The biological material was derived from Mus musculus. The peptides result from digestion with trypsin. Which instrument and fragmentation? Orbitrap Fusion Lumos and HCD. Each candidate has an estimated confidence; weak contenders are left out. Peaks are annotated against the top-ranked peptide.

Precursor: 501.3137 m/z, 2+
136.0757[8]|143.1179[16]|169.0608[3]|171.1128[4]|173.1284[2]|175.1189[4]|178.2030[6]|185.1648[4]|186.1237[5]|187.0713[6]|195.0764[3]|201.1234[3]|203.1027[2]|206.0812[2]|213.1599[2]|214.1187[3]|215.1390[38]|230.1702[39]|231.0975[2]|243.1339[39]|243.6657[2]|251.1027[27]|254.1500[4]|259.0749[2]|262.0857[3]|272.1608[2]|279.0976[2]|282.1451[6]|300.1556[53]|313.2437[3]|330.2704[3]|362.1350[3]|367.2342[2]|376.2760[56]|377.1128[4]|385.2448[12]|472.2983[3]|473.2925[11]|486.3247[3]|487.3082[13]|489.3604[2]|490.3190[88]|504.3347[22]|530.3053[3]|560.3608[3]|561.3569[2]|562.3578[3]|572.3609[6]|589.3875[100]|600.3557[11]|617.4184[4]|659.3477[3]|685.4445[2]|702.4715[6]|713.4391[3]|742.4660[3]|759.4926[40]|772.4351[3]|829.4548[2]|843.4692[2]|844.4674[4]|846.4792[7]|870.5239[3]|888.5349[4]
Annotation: y1 376.28, y2 490.32, y3 589.39, y4 702.47, y5 759.49, y6 888.53, b2 243.13, b3 300.16, y2-17 473.29, y3-17 572.36, y4-17 685.44, y5-17 742.47, y6-18 870.52, b3-18 282.15, a2 215.14, a3 272.16, internal-GI-28 143.12, internal-EG-18 169.06, internal-GI 171.11, internal-IV-28 185.16, internal-VN-28 186.12, internal-EG 187.07, internal-IV 213.16, internal-VN 214.12, intact tag 230.17
Best hit: LEGIVNK[TMT6plex] (0.99)
Molecular formula: C42[13C]4H81N10[15N]O13; Calculated mass: 1000.6120 Da; Precursor mass error: +0.9 ppm; Backbone bonds with an ion: 6 of 6; From protein: 26S proteasome non-ATPase regulatory subunit 1 (Psmd1, Q3TXS7); Protein positions: 130-136; Species: Mus musculus; Precursor neutral mass: 1000.613 Da